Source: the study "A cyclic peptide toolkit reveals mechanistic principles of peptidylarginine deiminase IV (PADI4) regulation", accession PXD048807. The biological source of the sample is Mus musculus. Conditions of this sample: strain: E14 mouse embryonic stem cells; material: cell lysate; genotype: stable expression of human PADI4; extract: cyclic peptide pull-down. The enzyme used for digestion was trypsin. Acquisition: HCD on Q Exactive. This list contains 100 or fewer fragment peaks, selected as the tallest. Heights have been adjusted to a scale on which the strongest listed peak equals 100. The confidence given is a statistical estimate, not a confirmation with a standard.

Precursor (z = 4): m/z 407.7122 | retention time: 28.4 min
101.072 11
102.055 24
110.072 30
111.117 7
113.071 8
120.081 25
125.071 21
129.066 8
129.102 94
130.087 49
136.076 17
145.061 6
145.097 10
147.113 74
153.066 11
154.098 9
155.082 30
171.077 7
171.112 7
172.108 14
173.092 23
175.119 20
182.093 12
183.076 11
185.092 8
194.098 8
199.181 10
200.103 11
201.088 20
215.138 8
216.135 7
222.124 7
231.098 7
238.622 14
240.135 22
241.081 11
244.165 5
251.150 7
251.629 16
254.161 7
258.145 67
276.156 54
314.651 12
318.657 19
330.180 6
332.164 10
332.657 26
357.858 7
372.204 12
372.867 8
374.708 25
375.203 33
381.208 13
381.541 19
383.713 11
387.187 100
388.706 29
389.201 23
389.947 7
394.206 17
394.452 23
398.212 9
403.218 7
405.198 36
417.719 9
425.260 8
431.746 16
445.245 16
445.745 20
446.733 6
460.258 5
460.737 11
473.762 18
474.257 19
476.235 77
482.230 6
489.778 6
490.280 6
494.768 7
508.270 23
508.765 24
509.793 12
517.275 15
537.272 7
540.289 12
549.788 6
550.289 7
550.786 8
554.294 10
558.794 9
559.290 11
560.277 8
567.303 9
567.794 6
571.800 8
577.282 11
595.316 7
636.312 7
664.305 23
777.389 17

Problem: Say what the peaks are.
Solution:
mz,ion
147.113,y1
276.156,y2
405.198,y3
476.235,y4
238.622,y4^2
577.282,y5
664.305,y6
332.657,y6^2
417.719,y8^2
474.257,y9^2
200.103,b2
129.102,y1-H2O
130.087,y1-NH3
258.145,y2-H2O
387.187,y3-H2O
194.098,y3-H2O^2
182.093,b2-H2O
183.076,b2-NH3
332.164,b6-H2O^2
777.389,b7-NH3
388.706,b7-H2O^2
389.201,b7-NH3^2
445.245,b8-H2O^2
445.745,b8-NH3^2
473.762,b9-H2O^2
517.275,b10-H2O^2
567.794,b11-H2O^2
101.072,a1
172.108,a2
145.061,internal GS
145.097,internal TA-CO
155.082,internal TA-H2O
171.112,internal LG
173.092,internal TA
201.088,internal AE
216.135,internal SK
251.150,internal HL
102.055,immonium E
110.072,immonium H

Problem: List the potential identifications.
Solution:
1. QASKEHLLGSTAEEK | 0.99

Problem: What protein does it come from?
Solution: Eukaryotic translation elongation factor 1 epsilon-1 (Eef1e1, Q9D1M4), residues 54 to 68.